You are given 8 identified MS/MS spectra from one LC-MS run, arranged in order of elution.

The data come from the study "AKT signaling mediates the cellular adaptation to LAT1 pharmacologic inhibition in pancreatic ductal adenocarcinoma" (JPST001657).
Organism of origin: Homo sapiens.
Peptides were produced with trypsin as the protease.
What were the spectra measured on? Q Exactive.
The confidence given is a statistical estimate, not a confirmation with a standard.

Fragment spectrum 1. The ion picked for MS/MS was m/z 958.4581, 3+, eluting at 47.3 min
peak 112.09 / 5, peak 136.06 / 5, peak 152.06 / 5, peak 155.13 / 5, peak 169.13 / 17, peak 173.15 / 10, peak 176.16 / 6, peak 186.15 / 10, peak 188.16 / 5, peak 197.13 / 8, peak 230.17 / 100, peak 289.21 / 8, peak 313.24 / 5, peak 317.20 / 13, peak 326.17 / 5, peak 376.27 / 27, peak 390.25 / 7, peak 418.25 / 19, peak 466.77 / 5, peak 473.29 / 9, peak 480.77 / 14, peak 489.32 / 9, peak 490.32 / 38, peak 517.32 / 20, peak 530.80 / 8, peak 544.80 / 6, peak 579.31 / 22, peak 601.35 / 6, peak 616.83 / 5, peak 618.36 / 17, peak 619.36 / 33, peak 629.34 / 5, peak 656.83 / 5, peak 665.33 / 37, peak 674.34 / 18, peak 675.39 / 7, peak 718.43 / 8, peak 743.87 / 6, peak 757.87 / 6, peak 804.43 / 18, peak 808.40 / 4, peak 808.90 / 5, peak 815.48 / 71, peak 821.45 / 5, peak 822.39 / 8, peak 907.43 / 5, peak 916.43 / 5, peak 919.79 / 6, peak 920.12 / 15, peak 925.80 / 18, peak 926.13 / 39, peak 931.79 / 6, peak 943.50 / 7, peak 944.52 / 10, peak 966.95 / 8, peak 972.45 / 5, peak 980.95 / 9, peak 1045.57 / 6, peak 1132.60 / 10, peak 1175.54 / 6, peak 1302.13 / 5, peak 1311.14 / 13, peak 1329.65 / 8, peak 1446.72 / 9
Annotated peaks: y1 +K(tmt) at 376.27; y2 +N at 490.32; y3 +E at 619.36; y4 +V at 718.43; y5 +P at 815.48; y6 +E at 944.52; y7 +T at 1045.57; y8 +S at 1132.60; y11 +GQE at 1446.72; b1 +(tmt)-S at 317.20; b2 +T at 418.25; b3 +V at 517.32; b4 +T at 618.36; b5 +G at 675.39; b6 +E at 804.43; b7^2 +R at 480.77; b8^2 +Q at 544.80; y2-17 at 473.29; y3-18 at 601.35; b7-17 at 943.50; b9-98^2 at 579.31; b11-98 at 1329.65; b11-98^2 at 665.33; b13-98^2 at 757.87; b14-98^2 at 822.39; b16-98^2 at 916.43; b17-98^2 at 980.95; a1 at 289.21; a2 at 390.25; a3 at 489.32; precursor-98^3 at 925.80; int. PV-28 at 169.13; int. PV at 197.13; int. EPV at 326.17; imm R-17 at 112.09; whole tag at 230.17; precursor-98^3 13C at 926.13
Ranked matches:
1. (tmt)-STVTGERQS(ph)GDGQESTEPVENK(tmt) - firm
Mods: a TMT 6/10/11-plex tag on the N-terminus, phosphorylation on S9 and a TMT 6/10/11-plex tag on K22

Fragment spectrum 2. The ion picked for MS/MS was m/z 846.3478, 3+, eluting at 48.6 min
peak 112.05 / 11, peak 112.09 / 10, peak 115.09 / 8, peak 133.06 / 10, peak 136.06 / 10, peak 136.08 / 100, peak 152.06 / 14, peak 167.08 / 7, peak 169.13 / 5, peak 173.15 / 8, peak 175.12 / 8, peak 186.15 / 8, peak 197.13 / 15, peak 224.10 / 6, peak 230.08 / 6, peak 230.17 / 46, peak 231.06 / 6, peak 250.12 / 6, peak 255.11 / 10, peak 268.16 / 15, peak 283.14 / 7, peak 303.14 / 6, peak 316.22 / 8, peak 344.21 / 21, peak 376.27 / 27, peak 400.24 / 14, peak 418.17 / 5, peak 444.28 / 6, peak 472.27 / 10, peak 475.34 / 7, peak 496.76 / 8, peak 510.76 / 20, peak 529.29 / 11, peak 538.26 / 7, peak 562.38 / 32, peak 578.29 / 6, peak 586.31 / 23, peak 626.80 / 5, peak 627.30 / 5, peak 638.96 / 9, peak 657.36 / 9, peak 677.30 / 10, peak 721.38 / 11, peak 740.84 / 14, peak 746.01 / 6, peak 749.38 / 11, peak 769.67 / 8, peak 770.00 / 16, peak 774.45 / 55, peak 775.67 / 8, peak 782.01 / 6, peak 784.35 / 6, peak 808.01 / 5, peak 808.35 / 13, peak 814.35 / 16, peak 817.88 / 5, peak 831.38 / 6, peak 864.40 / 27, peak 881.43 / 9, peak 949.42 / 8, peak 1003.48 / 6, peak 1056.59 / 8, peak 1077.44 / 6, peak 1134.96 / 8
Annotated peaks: y1 +N at 133.06; b1 +(tmt)-N at 344.21; b2 +Q at 472.27; b3 +G at 529.29; b4 +G at 586.31; b5 +Y at 749.38; b6 +D at 864.40; b7^2 +R at 510.76; y2-18 at 230.08; y2-17 at 231.06; b7-17 at 1003.48; b9-98^2 at 626.80; b12-98^2 at 740.84; a1 at 316.22; a2 at 444.28; a5 at 721.38; imm R-17 at 112.09; imm Y at 136.08; whole tag at 230.17; b9-98^2 13C at 627.30
Ranked matches:
1. (tmt)-NQGGYDRYS(ph)GGNYRDNYDN - good
2. (tmt)-NQGGYDRYSGGNYRDNY(ph)DN - speculative
Localization is not certain.
Mods: a TMT 6/10/11-plex tag on the N-terminus and phosphorylation on S9

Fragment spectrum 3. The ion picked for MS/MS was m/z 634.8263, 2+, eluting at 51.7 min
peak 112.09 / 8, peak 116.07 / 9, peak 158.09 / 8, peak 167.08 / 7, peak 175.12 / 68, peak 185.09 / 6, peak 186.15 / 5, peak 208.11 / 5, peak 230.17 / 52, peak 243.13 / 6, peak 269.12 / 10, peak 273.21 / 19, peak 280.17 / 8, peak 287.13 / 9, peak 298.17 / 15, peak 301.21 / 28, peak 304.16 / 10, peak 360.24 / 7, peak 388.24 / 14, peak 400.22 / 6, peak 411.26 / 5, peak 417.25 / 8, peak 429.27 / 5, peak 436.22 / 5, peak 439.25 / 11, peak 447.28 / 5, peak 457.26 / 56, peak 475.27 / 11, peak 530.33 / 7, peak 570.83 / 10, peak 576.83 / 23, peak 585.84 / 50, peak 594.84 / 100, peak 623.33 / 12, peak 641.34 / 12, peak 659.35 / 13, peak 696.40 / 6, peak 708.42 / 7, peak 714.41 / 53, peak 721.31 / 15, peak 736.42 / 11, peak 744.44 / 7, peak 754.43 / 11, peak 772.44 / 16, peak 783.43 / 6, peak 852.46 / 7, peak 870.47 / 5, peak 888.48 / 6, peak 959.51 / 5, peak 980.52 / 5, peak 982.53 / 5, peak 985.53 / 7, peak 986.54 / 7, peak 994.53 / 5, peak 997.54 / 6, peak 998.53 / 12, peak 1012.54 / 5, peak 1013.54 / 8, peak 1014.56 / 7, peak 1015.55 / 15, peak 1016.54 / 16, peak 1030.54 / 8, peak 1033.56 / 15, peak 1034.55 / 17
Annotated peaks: y1 +R at 175.12; y2 +E at 304.16; y3 +I at 417.25; y4 +L at 530.33; y6 +PS at 714.41; b1 +(tmt)-A at 301.21; b2 +S at 388.24; y1-17 at 158.09; y2-17 at 287.13; y3-17 at 400.22; y6-18 at 696.40; y7-98 at 783.43; y8-98 at 870.47; b3-98 at 457.26; b5-98 at 641.34; b5-18 at 721.31; b6-98 at 754.43; a1 at 273.21; a2 at 360.24; precursor-98^2 at 585.84; int. PS-18 at 167.08; int. PS at 185.09; int. IE at 243.13; int. PSL-18 at 280.17; int. PSL at 298.17; int. PSLI at 411.26; imm R-17 at 112.09; whole tag at 230.17
Ranked matches:
1. (tmt)-ASS(ph)PSLIER - firm
Mods: a TMT 6/10/11-plex tag on the N-terminus and phosphorylation on S3

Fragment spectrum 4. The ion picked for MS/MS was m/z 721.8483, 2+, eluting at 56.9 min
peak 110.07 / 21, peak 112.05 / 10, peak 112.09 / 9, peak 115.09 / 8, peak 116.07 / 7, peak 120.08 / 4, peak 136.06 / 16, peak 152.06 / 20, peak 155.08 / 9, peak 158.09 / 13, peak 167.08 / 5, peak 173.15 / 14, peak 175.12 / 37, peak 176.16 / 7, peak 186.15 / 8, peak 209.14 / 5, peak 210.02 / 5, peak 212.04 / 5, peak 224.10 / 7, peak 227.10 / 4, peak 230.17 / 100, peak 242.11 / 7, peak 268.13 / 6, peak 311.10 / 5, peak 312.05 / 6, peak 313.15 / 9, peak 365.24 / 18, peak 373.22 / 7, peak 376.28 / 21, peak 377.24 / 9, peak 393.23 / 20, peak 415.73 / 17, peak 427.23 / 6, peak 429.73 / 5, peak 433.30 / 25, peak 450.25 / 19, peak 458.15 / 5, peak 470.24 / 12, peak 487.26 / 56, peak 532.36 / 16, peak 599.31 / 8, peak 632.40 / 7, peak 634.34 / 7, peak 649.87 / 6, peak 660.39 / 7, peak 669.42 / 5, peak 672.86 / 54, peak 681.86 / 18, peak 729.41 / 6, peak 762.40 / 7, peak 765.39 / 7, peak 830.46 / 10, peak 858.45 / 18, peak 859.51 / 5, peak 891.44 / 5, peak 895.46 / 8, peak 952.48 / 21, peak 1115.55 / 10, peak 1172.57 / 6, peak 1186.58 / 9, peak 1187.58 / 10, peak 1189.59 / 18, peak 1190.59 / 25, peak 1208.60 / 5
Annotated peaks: y1 +R at 175.12; y5 at 487.26; b1 +(tmt)-Y at 393.23; b2 +G at 450.25; b4 +PL at 660.39; y1-17 at 158.09; y5-17 at 470.24; y9-98 at 895.46; y10-98 at 952.48; b5-98 at 729.41; b6-98 at 858.45; a1 at 365.24; a4 at 632.40; precursor-98^2 at 672.86; int. PGS-18 at 224.10; int. PGS at 242.11; int. PGSA at 313.15; imm R-17 at 112.09; whole tag at 230.17
Ranked matches:
1. (tmt)-YGPLS(ph)EPGSAR - firm
Mods: a TMT 6/10/11-plex tag on the N-terminus and phosphorylation on S5

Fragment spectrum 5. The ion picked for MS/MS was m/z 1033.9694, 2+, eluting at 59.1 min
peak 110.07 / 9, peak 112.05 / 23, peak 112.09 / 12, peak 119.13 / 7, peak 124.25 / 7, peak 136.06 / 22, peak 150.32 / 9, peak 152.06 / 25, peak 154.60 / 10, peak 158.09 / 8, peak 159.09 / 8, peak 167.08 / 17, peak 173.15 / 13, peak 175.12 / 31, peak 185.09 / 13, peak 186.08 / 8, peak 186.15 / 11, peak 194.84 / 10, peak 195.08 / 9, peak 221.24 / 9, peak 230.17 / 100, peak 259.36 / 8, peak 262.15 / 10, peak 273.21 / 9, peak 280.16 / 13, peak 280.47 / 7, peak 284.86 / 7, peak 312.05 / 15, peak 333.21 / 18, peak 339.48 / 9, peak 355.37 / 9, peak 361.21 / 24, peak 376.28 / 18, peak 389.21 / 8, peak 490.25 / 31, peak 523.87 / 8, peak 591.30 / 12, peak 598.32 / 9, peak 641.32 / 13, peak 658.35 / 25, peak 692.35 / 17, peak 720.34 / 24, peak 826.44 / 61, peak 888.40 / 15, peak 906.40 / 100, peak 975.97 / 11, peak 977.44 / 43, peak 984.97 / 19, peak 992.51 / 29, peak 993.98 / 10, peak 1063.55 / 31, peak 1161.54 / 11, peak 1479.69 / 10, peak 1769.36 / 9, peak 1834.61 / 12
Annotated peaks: y1 +R at 175.12; y6 at 658.35; y8 +PA at 826.44; b1 +(tmt)-M at 361.21; b2 +E at 490.25; b3 +T at 591.30; b4 +E at 720.34; b6 +AD at 906.40; b7 +A at 977.44; y1-17 at 158.09; y6-17 at 641.32; y10-98 at 992.51; y11-98 at 1063.55; y15-98 at 1479.69; b6-18 at 888.40; a1 at 333.21; a4 at 692.35; precursor-98^2 at 984.97; int. PS-18 at 167.08; int. PS at 185.09; imm R-17 at 112.09; whole tag at 230.17
Ranked matches:
1. (tmt)-METEADAPS(ph)PAPSLGER - firm
Mods: a TMT 6/10/11-plex tag on the N-terminus and phosphorylation on S9

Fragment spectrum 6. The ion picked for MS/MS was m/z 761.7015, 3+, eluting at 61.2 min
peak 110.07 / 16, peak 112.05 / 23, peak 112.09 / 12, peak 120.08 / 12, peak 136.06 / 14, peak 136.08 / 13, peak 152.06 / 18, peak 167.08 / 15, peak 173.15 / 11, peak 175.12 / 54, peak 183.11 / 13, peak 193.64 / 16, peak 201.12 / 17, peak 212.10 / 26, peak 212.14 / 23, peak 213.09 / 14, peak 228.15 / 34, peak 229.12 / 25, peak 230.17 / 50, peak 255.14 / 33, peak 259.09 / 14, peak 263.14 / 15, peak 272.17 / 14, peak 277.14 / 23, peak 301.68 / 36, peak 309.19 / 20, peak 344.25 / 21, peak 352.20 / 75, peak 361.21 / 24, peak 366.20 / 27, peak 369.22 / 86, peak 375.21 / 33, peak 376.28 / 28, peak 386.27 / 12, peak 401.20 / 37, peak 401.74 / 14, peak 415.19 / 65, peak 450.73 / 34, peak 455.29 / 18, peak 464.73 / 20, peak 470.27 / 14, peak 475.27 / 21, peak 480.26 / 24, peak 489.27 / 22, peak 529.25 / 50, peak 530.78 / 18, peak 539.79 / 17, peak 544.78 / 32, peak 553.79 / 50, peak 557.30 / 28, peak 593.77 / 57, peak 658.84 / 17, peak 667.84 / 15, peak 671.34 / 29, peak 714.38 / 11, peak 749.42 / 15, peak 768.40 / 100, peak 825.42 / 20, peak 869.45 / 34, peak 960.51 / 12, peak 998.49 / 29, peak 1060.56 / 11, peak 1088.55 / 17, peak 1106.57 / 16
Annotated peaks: y1 +R at 175.12; y2 +P at 272.17; y3 +P at 369.22; y4 +T at 470.27; y5 +S at 557.30; y6 +N at 671.34; y7 +P at 768.40; y8 +T at 869.45; y9 +E at 998.49; b1 +(tmt)-R at 386.27; b1^2 at 193.64; b2^2 +S(ph) at 277.14; b4^2 +FE at 415.19; b5^2 +V at 464.73; b6^2 +E at 529.25; b7^2 +E at 593.77; y2-17 at 255.14; y3-17 at 352.20; b2-98 at 455.29; b2-98^2 at 228.15; b3-98^2 at 301.68; b4-98^2 at 366.20; b6-98^2 at 480.26; b7-98 at 1088.55; b7-98^2 at 544.78; b9-98^2 at 658.84; int. EV-28 at 201.12; int. PN at 212.10; int. EV at 229.12; int. EE at 259.09; imm R-17 at 112.09; imm F at 120.08; whole tag at 230.17
Ranked matches:
1. (tmt)-RS(ph)FEVEEVETPNSTPPR - firm
Mods: a TMT 6/10/11-plex tag on the N-terminus and phosphorylation on S2

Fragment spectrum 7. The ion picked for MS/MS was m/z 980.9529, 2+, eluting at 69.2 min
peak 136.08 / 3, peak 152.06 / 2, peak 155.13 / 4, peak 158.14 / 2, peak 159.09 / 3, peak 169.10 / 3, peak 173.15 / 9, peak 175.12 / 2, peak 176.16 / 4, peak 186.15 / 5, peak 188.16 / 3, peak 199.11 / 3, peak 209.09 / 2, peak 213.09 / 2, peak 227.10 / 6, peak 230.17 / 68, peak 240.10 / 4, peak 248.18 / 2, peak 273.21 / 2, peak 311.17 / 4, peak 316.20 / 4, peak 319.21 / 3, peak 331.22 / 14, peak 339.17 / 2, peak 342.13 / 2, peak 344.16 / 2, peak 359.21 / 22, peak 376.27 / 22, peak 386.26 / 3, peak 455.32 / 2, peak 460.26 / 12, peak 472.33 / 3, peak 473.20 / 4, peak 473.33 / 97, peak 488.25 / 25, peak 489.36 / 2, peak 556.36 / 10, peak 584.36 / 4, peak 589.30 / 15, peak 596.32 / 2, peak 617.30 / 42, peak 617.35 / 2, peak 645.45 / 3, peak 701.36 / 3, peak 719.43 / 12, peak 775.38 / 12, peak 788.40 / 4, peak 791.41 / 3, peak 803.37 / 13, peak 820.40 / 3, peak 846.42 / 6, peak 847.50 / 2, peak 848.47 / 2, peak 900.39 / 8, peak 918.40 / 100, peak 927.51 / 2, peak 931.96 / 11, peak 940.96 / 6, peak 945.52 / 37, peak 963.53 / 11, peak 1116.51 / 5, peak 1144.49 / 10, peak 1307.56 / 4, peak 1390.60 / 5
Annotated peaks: y1 +K(tmt) at 376.27; y2 +P at 473.33; b1 +(tmt)-E at 359.21; b2 +E at 488.25; b3 +E at 617.30; b4 +W at 803.37; b5 +D at 918.40; b7 +PE at 1144.49; b8 +Y at 1307.56; y2-18 at 455.32; y3-98 at 556.36; y4-98 at 719.43; y5-98 at 848.47; y6-98 at 945.52; b5-18 at 900.39; b9-98 at 1390.60; a1 at 331.22; a2 at 460.26; a3 at 589.30; a4 at 775.38; a7 at 1116.51; precursor-98^2 at 931.96; int. PE-28 at 199.11; int. PE-18 at 209.09; int. DP at 213.09; int. PE at 227.10; int. DPE at 342.13; imm Y at 136.08; imm W at 159.09; whole tag at 230.17
Ranked matches:
1. (tmt)-EEEWDPEYT(ph)PK(tmt) - firm
Mods: a TMT 6/10/11-plex tag on the N-terminus, phosphorylation on T9 and a TMT 6/10/11-plex tag on K11

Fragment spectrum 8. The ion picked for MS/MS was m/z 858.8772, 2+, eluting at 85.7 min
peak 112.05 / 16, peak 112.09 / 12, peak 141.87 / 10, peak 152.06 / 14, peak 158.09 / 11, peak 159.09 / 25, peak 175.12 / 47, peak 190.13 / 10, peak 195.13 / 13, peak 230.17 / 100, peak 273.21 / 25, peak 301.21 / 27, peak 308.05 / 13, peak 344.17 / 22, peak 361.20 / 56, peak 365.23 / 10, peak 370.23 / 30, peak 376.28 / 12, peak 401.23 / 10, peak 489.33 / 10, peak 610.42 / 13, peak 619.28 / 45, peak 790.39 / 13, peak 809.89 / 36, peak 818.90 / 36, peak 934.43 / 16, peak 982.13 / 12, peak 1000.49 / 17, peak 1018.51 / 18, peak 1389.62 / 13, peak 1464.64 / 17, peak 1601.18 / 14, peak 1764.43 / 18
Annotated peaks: y1 +R at 175.12; y2 +W at 361.20; y4 +EE at 619.28; y7 +SLD at 934.43; b1 +(tmt)-A at 301.21; y1-17 at 158.09; y2-17 at 344.17; b2-98 at 370.23; b7-98 at 1000.49; a1 at 273.21; precursor-98^2 at 809.89; imm R-17 at 112.09; imm W at 159.09; whole tag at 230.17
Ranked matches:
1. (tmt)-AS(ph)WESLDEEWR - firm
Mods: a TMT 6/10/11-plex tag on the N-terminus and phosphorylation on S2